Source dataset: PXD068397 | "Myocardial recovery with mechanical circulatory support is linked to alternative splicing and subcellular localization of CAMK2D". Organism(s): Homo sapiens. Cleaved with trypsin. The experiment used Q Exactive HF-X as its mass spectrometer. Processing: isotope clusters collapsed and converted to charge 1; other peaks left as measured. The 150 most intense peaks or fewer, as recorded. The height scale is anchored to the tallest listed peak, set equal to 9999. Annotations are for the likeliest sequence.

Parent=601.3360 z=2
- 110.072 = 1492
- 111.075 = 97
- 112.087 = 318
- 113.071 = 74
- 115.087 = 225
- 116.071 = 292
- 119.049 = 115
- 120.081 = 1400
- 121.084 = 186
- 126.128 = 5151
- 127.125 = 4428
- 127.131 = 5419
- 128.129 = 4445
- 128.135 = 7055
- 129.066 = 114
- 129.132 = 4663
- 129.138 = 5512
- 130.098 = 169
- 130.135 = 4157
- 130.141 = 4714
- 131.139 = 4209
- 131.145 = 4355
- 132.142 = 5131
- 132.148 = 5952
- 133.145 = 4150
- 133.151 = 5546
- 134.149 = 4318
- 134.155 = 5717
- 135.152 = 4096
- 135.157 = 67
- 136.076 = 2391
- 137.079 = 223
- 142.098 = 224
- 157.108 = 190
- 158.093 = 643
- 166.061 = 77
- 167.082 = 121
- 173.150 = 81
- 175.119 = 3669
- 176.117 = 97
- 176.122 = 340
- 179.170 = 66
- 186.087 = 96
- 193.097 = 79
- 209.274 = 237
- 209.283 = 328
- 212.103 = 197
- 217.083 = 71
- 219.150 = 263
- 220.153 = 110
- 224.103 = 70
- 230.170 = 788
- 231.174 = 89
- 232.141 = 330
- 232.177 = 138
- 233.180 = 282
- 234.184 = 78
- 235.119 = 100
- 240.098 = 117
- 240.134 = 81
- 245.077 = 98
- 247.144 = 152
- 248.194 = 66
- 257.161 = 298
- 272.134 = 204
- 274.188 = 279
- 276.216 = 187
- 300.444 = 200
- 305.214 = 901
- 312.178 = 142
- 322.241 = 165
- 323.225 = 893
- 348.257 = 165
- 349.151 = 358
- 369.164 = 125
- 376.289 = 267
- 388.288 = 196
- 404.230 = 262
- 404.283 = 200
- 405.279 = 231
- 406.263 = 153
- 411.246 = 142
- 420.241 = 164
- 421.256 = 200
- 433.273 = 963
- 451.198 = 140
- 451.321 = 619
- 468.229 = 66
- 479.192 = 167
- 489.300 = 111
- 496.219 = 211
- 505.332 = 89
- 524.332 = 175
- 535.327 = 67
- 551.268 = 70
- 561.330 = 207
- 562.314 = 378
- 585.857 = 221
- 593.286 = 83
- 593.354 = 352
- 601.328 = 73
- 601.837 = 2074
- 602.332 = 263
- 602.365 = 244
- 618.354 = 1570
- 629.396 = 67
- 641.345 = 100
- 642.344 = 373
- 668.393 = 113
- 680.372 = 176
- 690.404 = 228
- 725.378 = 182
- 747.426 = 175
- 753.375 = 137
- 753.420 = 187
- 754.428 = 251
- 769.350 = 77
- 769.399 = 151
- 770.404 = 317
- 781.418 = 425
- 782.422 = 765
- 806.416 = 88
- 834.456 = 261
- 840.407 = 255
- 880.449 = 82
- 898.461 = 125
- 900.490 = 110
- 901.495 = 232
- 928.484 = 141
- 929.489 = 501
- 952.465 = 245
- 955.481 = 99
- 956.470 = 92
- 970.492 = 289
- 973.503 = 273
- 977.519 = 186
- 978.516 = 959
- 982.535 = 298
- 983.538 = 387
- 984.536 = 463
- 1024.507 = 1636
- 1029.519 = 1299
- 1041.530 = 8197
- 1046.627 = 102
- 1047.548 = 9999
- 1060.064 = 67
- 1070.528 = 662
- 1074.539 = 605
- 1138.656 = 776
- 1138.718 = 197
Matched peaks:
| m/z | ion |
|---|---|
| 128.135 | reporter |
| 132.148 | reporter |
| 134.155 | reporter |
| 133.151 | reporter |
| 129.138 | reporter |
| 127.131 | reporter |
| 126.128 | reporter |
| 132.142 | reporter |
| 130.141 | reporter |
| 129.132 | reporter |
| 128.129 | reporter |
| 127.125 | reporter |
| 131.145 | reporter |
| 134.149 | reporter |
| 131.139 | reporter |
| 130.135 | reporter |
| 133.145 | reporter |
| 135.152 | reporter |
| 175.119 | y1 |
| 136.076 | imm. Y |
| 618.354 | b3 |
| 120.081 | imm. F |
| 433.273 | b1 |
| 305.214 | intact tag |
| 158.093 | y1-NH3 |
| 781.418 | b4 |
| 349.151 | internal QGY |
| 176.122 | y1 M+1 |
| 112.087 | imm. R-NH3 |
| 257.161 | y2-NH3 |
| 274.188 | y2 |
| 404.230 | y3-NH3 |
| 405.279 | a1 |
| 137.079 | imm. Y M+1 |
| 496.219 | internal QGYF |
| 561.330 | b2 |
| 421.256 | y3 |
| 157.108 | y1-H2O |
| 753.420 | a4 |
| 121.084 | imm. F M+1 |
| 769.399 | y6 |
| 928.484 | b5 |
| 900.490 | a5 |
| 641.345 | y5 |
| 135.157 | reporter |
Plausible peptides:
1) [TMTpro]-QQGYFVR	very strong
Modified residues: a TMTpro tag on the N-terminus
Elemental formula: C49[13C]7H85N13[15N]2O14
Calculated monoisotopic mass: 1200.6576 Da
Explained intensity: 69%
Bonds covered: 6 of 6
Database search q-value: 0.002
Protein's organism: Homo sapiens